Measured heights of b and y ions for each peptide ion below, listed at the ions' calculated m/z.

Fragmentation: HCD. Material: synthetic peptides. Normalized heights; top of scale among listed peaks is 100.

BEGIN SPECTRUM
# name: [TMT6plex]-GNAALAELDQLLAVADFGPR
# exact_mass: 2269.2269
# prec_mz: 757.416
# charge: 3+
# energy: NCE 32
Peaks
175.12 : 4 y(1)
272.17 : 9 y(2)
329.19 : 17 y(3)
401.23 : 2 b(2)
472.27 : 5 b(3)
476.26 : 54 y(4)
543.31 : 45 b(4)
591.29 : 27 y(5)
656.39 : 71 b(5)
662.33 : 48 y(6)
727.43 : 57 b(6)
761.39 : 61 y(7)
832.43 : 99 y(8)
856.47 : 100 b(7)
945.52 : 95 y(9)
969.56 : 19 b(8)
1058.60 : 22 y(10)
1084.58 : 26 b(9)
1186.66 : 10 y(11)
1212.64 : 22 b(10)
1301.68 : 13 y(12)
1325.73 : 6 b(11)
1414.77 : 2 y(13)
END SPECTRUM

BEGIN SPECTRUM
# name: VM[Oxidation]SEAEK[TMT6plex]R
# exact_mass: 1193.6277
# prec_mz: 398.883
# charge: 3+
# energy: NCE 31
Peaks
175.12 : 10 y(1)
247.11 : 3 b(2)
266.69 : 19 y(2)(2+)
331.21 : 2 y(3)(2+)
366.73 : 21 y(4)(2+)
431.25 : 11 y(5)(2+)
474.77 : 100 y(6)(2+)
548.29 : 39 y(7)(2+)
END SPECTRUM

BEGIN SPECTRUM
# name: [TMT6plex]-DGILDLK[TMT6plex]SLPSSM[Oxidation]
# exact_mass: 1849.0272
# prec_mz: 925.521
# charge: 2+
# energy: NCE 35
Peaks
166.05 : 7 y(1)
253.09 : 15 y(2)
340.12 : 4 y(3)
345.20 : 50 b(1)
402.22 : 30 b(2)
437.17 : 40 y(4)
515.30 : 44 b(3)
550.25 : 2 y(5)
607.38 : 42 b(7)(2+)
628.39 : 21 b(4)
650.90 : 91 b(8)(2+)
707.44 : 93 b(9)(2+)
743.41 : 100 b(5)
755.97 : 7 b(10)(2+)
799.48 : 16 b(11)(2+)
843.00 : 11 b(12)(2+)
856.50 : 18 b(6)
994.54 : 3 y(7)
1107.63 : 5 y(8)
1213.76 : 7 b(7)
1222.66 : 2 y(9)
1300.79 : 9 b(8)
1413.87 : 5 b(9)
END SPECTRUM

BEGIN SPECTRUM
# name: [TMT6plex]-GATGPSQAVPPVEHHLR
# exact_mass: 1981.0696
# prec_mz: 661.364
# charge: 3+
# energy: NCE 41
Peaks
175.12 : 16 y(1)
281.66 : 1 y(4)(2+)
287.19 : 3 b(1)
288.20 : 4 y(2)
346.19 : 1 y(5)(2+)
358.23 : 12 b(2)
395.72 : 3 y(6)(2+)
425.26 : 8 y(3)
444.25 : 16 y(7)(2+)
459.28 : 23 b(3)
492.77 : 12 y(8)(2+)
516.30 : 100 b(4)
562.32 : 23 y(4)
613.35 : 1 b(5)
685.37 : 2 y(12)(2+)
691.36 : 12 y(5)
700.38 : 19 b(6)
790.43 : 10 y(6)
828.44 : 35 b(7)
887.48 : 26 y(7)
899.48 : 23 b(8)
984.54 : 62 y(8)
998.55 : 2 b(9)
1083.61 : 2 y(9)
1154.64 : 3 y(10)
END SPECTRUM

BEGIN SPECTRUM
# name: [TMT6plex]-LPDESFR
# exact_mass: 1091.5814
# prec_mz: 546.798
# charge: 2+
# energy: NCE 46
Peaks
175.12 : 100 y(1)
322.19 : 15 y(2)
343.25 : 87 b(1)
409.22 : 39 y(3)
440.31 : 2 b(2)
538.26 : 82 y(4)
555.33 : 68 b(3)
653.29 : 12 y(5)
684.38 : 27 b(4)
750.34 : 35 y(6)
771.41 : 8 b(5)
END SPECTRUM

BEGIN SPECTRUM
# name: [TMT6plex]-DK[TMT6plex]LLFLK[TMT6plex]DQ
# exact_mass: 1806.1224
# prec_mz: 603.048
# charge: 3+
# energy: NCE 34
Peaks
147.08 : 5 y(1)
262.10 : 5 y(2)
345.20 : 32 b(1)
351.73 : 32 b(2)(2+)
408.27 : 59 b(3)(2+)
464.82 : 100 b(4)(2+)
538.35 : 61 b(5)(2+)
594.89 : 32 b(6)(2+)
619.36 : 34 y(3)
731.97 : 34 y(8)(2+)
732.45 : 46 y(4)
773.52 : 5 b(7)(2+)
815.54 : 2 b(3)
831.03 : 5 b(8)(2+)
879.51 : 39 y(5)
928.62 : 7 b(4)
992.60 : 12 y(6)
1075.69 : 5 b(5)
1105.68 : 5 y(7)
1188.78 : 2 b(6)
END SPECTRUM

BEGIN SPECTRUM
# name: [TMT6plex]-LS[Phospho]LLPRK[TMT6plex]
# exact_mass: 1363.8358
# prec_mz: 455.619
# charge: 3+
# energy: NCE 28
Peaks
315.22 : 100 y(3)(2+)
343.25 : 85 b(1)
371.76 : 19 y(4)(2+)
376.28 : 7 y(1)
428.30 : 27 y(5)(2+)
510.25 : 3 b(2)
623.34 : 3 b(3)
736.42 : 14 b(4)
END SPECTRUM

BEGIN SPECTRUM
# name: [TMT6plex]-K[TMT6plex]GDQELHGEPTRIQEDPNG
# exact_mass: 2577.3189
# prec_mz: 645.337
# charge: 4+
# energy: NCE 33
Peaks
190.08 : 3 y(2)
287.14 : 12 y(3)
380.24 : 11 b(3)(2+)
402.16 : 1 y(4)
422.91 : 11 b(7)(3+)
441.92 : 11 b(8)(3+)
444.27 : 3 b(4)(2+)
484.93 : 30 b(9)(3+)
508.79 : 24 b(5)(2+)
517.28 : 1 b(10)(3+)
565.33 : 30 b(6)(2+)
603.00 : 4 b(12)(3+)
633.86 : 7 b(7)(2+)
640.69 : 1 b(13)(3+)
662.37 : 3 b(8)(2+)
683.38 : 5 b(14)(3+)
726.40 : 11 b(15)(3+)
726.90 : 11 b(9)(2+)
764.74 : 100 b(16)(3+)
797.09 : 4 b(17)(3+)
1016.58 : 1 b(5)
1126.55 : 3 y(10)
1129.66 : 1 b(6)
1312.61 : 1 y(12)
END SPECTRUM

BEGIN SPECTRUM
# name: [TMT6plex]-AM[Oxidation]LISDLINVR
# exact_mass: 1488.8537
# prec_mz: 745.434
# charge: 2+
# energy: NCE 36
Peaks
175.12 : 45 y(1)
301.21 : 36 b(1)
448.24 : 9 b(2)
561.33 : 9 b(3)
614.40 : 100 y(5)
674.41 : 9 b(4)
816.46 : 18 y(7)
876.47 : 27 b(6)
929.54 : 9 y(8)
989.55 : 9 b(7)
1042.63 : 9 y(9)
END SPECTRUM

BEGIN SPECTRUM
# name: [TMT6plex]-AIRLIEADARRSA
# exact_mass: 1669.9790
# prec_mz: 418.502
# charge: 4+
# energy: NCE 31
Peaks
245.15 : 31 y(4)(2+)
280.67 : 100 y(5)(2+)
285.70 : 3 b(3)(2+)
301.21 : 1 b(1)
373.70 : 2 y(7)(2+)
398.78 : 2 b(5)(2+)
414.29 : 1 b(2)
438.22 : 2 y(8)(2+)
463.31 : 6 b(6)(2+)
494.76 : 2 y(9)(2+)
498.82 : 3 b(7)(2+)
551.30 : 2 y(10)(2+)
556.34 : 79 b(8)(2+)
END SPECTRUM